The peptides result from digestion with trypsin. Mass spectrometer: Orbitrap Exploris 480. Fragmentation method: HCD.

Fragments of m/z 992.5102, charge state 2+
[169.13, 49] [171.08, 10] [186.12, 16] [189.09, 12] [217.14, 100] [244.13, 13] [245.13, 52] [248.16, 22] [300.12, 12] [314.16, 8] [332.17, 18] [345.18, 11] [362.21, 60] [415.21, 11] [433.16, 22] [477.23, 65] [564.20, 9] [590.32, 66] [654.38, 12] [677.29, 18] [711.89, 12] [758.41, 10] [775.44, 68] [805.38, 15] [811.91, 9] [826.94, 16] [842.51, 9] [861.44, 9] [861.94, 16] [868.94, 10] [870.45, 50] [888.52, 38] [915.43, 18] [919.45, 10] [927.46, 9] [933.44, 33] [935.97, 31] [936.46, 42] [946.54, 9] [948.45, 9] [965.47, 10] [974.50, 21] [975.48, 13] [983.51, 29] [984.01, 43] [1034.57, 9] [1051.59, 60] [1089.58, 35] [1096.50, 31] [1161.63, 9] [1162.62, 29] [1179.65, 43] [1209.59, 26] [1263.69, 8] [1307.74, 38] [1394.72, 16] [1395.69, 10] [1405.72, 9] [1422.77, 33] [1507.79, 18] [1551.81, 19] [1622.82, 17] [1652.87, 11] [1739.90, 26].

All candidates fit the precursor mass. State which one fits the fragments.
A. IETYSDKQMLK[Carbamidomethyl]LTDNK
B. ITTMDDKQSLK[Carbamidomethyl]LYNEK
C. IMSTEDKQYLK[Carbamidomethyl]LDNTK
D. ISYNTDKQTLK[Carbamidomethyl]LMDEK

C (IMSTEDKQYLK[Carbamidomethyl]LDNTK).

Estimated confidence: very likely, 90%
Annotation: y2 = 248.16, y3 = 362.21, y4 = 477.23, y5 = 590.32, y6 = 775.44, y7 = 888.52, y8 = 1051.59, y9 = 1179.65, y10 = 1307.74, y10++ = 654.38, y11 = 1422.77, y11++ = 711.89, y12 = 1551.81, y13 = 1652.87, y13++ = 826.94, y14 = 1739.90, y14++ = 870.45, y15++ = 935.97, b2 = 245.13, b3 = 332.17, b6 = 677.29, b7 = 805.38, b8 = 933.44, b9 = 1096.50, b10 = 1209.59, b11 = 1394.72, b12 = 1507.79, b13 = 1622.82, b13++ = 811.91, b14++ = 868.94, b15++ = 919.45, y3-NH3 = 345.18, y6-NH3 = 758.41, y8-NH3 = 1034.57, y9-H2O = 1161.63, y9-NH3 = 1162.62, y14-H2O++ = 861.44, y14-NH3++ = 861.94, y15-NH3++ = 927.46, b3-H2O = 314.16, b4-H2O = 415.21, b8-H2O = 915.43, a2 = 217.14, parent-H2O++ = 983.51, parent-NH3++ = 984.01, internal-ST-H2O = 171.08, internal-ST = 189.09, internal-DK = 244.13, internal-STED = 433.16